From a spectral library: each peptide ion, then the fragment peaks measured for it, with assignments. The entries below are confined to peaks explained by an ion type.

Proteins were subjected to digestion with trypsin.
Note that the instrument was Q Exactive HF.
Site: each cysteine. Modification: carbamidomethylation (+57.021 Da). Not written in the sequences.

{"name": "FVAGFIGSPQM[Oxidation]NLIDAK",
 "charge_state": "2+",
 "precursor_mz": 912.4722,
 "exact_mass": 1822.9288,
 "data": [[129.102, 0.35, "y1-H2O"], [130.086, 0.10, "y1-NH3"], [147.113, 0.17, "y1"], [200.139, 0.09, "y2-H2O"], [201.123, 0.09, "y2-NH3"], [218.148, 0.16, "y2"], [219.150, 1.00, "a2"], [247.144, 0.57, "b2"], [276.134, 0.62, "int AGF"], [318.183, 0.10, "b3"], [375.202, 0.14, "b4"], [523.268, 0.34, "y9++"], [981.524, 0.41, "y9-CH4SO"], [1004.539, 0.08, "b10"], [1045.535, 0.37, "y9"], [1046.523, 0.10, "y9 isotope"], [1125.578, 0.40, "y11-CH4SO"], [1189.579, 0.37, "y11"], [1238.668, 0.17, "y12-CH4SO"], [1302.661, 0.09, "y12"]]}
Match probability: 0.99

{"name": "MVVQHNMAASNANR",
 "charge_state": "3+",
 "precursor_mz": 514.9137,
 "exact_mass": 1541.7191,
 "data": [[110.072, 0.56, "imm(H)"], [159.076, 0.08, "int AS"], [175.119, 0.29, "y1"], [186.090, 0.10, "int NA"], [203.121, 1.00, "a2"], [228.133, 0.05, "int VQ"], [231.116, 0.21, "b2"], [252.109, 0.21, "int HN"], [266.122, 0.04, "int QH"], [272.135, 0.03, "y2-NH3"], [289.160, 0.03, "y2"], [343.172, 0.04, "y3-NH3"], [355.170, 0.04, "b6++"], [360.198, 0.10, "y3"], [365.191, 0.08, "int VQH"], [383.150, 0.03, "int HNM"], [474.239, 0.14, "y4"], [479.238, 0.09, "int VQHN"], [534.244, 0.03, "y10-H2O++"], [534.732, 0.04, "y10-NH3++"], [543.247, 0.27, "y10++"], [561.272, 0.38, "y5"], [598.267, 0.10, "y11-H2O++"], [615.288, 0.05, "y6-NH3"], [632.310, 0.47, "y6"], [703.342, 0.33, "y7"], [709.342, 0.12, "b6"], [834.388, 0.18, "y8"], [931.400, 0.08, "y9-NH3"], [948.428, 0.34, "y9"], [1085.485, 0.16, "y10"]]}
Match probability: 0.99

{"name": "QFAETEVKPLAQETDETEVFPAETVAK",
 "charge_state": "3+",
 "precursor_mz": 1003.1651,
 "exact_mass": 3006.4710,
 "data": [[211.144, 0.08, "int PL"], [213.086, 0.11, "int ET-H2O"], [218.150, 0.13, "y2"], [231.094, 0.11, "int ET"], [248.139, 0.35, "a2"], [258.127, 0.05, "b2-H2O"], [276.134, 0.22, "b2"], [282.182, 0.07, "int PLA"], [298.140, 0.21, "int PAE"], [317.217, 0.09, "y3"], [330.145, 0.13, "b3-NH3"], [347.172, 0.16, "b3"], [399.187, 0.14, "int PAET"], [410.280, 0.04, "int KPLA"], [418.265, 0.18, "y4"], [458.201, 0.09, "b4-H2O"], [459.190, 0.11, "b4-NH3"], [476.213, 0.04, "b4"], [498.253, 0.09, "int PAETV"], [539.282, 0.08, "int PLAQE"], [547.305, 0.09, "y5"], [560.233, 0.08, "b5-NH3"], [569.292, 0.08, "int PAETVA"], [688.292, 0.14, "b6-H2O"], [689.281, 0.12, "b6-NH3"], [715.397, 1.00, "y7"], [787.360, 0.19, "b7-H2O"], [788.353, 0.13, "b7-NH3"], [805.376, 0.08, "b7"], [835.400, 0.04, "b15-H2O++"], [835.899, 0.09, "b15-NH3++"], [862.465, 0.68, "y8"], [915.451, 0.08, "b8-H2O"], [961.531, 0.30, "y9"], [1015.457, 0.04, "b18-NH3++"], [1090.577, 0.19, "y10"], [1191.620, 0.18, "y11"], [1320.653, 0.12, "y12"], [1325.649, 0.04, "b12-NH3"], [1435.681, 0.09, "y13"], [1536.756, 0.08, "y14"], [1537.737, 0.04, "y14 isotope"]]}
Match probability: 0.99

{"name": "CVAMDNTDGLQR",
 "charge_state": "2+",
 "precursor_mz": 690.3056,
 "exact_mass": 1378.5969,
 "data": [[101.071, 0.03, "imm(Q)"], [104.054, 0.01, "imm(M)"], [133.043, 0.13, "a1"], [143.118, 0.02, "int VA-CO"], [171.113, 0.02, "int VA"], [175.090, 0.02, "int AM-CO"], [175.119, 0.16, "y1"], [199.072, 0.01, "int TD-H2O"], [203.084, 0.02, "int AM"], [217.082, 0.04, "int TD"], [232.111, 1.00, "a2"], [242.149, 0.04, "int LQ"], [260.106, 0.34, "b2"], [286.148, 0.04, "y2-NH3"], [303.178, 0.03, "y2"], [331.143, 0.31, "b3"], [473.283, 0.37, "y4"], [588.309, 0.04, "y5"], [786.368, 0.03, "y7-NH3"], [803.398, 0.16, "y7"], [901.399, 0.02, "y8-NH3"], [918.424, 0.20, "y8"], [1049.466, 0.21, "y9"], [1103.474, 0.01, "y10-NH3"], [1120.505, 0.42, "y10"]]}
Match probability: 0.99

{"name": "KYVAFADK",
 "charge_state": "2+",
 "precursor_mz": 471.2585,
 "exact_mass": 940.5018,
 "data": [[72.081, 0.27, "imm(V)"], [84.081, 1.00, "imm(K-NH3)"], [101.108, 0.04, "a1"], [120.081, 0.10, "imm(F)"], [129.102, 0.61, "y1-H2O"], [130.086, 0.11, "y1-NH3"], [136.076, 0.22, "imm(Y)"], [147.113, 0.17, "y1"], [244.129, 0.02, "y2-H2O"], [262.139, 0.11, "y2"], [274.154, 0.02, "b2-H2O"], [275.138, 0.02, "b2-NH3"], [290.150, 0.02, "int AFA"], [292.167, 0.02, "b2"], [315.166, 0.02, "y3-H2O"], [318.182, 0.05, "int VAF"], [333.175, 0.09, "y3"], [334.138, 0.04, "int FAD"], [389.213, 0.01, "int VAFA"], [405.175, 0.01, "int AFAD"], [480.245, 0.08, "y4"], [551.284, 0.09, "y5"], [650.351, 0.08, "y6"], [813.408, 0.07, "y7"]]}
Match probability: 0.99

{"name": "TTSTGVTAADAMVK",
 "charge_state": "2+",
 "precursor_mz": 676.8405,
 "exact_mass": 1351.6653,
 "data": [[129.102, 0.74, "y1-H2O"], [130.086, 1.00, "y1-NH3"], [143.081, 0.09, "int AA"], [147.112, 0.74, "y1"], [157.097, 0.34, "int GV"], [159.076, 0.09, "int TG"], [171.076, 0.28, "int TS-H2O"], [173.127, 0.10, "int VT-CO"], [175.104, 0.61, "a2"], [183.113, 0.10, "int VT-H2O"], [185.092, 0.48, "b2-H2O"], [189.087, 0.13, "int TS"], [201.123, 0.47, "int VT"], [203.102, 0.54, "b2"], [246.181, 0.39, "y2"], [272.123, 0.37, "b3-H2O"], [329.145, 0.10, "int AADA"], [359.156, 0.10, "int TAAD"], [377.221, 0.13, "y3"], [430.190, 0.12, "b5-H2O"], [448.256, 0.37, "y4"], [563.281, 0.15, "y5"], [634.321, 0.31, "y6"], [705.356, 0.37, "y7"], [806.406, 0.98, "y8"], [905.469, 0.15, "y9"], [962.490, 0.44, "y10"], [1150.570, 0.12, "y12"]]}
Match probability: 0.99